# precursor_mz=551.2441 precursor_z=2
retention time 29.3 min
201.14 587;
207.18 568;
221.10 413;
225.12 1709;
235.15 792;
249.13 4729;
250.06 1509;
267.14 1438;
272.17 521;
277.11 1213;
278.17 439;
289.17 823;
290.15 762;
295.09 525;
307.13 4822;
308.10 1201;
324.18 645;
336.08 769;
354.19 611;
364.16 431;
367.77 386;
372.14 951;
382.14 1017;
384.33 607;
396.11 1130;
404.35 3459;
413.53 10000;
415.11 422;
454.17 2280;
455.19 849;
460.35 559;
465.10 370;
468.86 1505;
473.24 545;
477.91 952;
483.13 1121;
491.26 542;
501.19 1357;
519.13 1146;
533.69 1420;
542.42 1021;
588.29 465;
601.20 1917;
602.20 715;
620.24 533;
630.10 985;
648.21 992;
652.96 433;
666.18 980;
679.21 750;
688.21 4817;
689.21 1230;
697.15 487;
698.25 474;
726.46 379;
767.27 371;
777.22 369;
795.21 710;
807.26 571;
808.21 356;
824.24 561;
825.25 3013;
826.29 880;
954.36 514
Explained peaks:
a(2)	249.13
b(2)	277.11
y(2)-18	289.17
y(2)	307.13
b(3)-18	396.11
y(6)-18^2	404.35
y(6)^2	413.53
y(3)	454.17
y(3) 13C	455.19
y(7)-18^2	468.86
y(7)^2	477.91
b(4)-18	483.13
b(4)	501.19
precursor-18^2	542.42
y(4)	601.20
y(4) 13C	602.20
a(5)	620.24
b(5)	648.21
y(5)	688.21
y(5) 13C	689.21
a(6)	767.27
b(6)-18	777.22
b(6)	795.21
y(6)-18	807.26
y(6)	825.25
y(6) 13C	826.29
y(7)	954.36
Leading candidate: FEHSFFC[+57.0215]K - 99%
Molecular formula: C52H68N12O13S
Calculated monoisotopic mass: 1100.4750 Da
Precursor error: -1.2 ppm
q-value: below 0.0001
Species: Bacillus subtilis
Precursor neutral mass: 1100.474 Da
Residues the ladder does not order: C7-K8

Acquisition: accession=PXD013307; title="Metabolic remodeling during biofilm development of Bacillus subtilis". The sample comes from Bacillus subtilis subsp. subtilis NCIB 3610 = ATCC 6051 = DSM 10. Sample details: strain: NCIB 3610; material: pellicle biofilm cells; time: 28 h. Cleavage enzyme: trypsin. Dissociation method: HCD. Fragment masses are of low resolution, good to about 0.5 m/z.